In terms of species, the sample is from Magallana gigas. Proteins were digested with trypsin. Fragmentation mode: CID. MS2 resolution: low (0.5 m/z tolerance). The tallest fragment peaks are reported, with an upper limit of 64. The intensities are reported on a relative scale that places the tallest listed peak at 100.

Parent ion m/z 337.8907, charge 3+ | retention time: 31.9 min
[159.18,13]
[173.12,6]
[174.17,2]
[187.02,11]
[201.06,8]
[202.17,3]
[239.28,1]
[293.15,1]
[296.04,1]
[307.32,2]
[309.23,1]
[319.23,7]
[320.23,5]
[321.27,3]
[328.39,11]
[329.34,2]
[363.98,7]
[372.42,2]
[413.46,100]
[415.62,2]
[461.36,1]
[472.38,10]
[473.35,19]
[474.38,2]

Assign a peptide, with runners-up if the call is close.
  SVVIKIPQK: fairly high

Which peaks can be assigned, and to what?
| m/z | ion |
|---|---|
| 159.18 | a2 |
| 187.02 | b2 |
| 363.98 | y6++ |
| 413.46 | y7++ |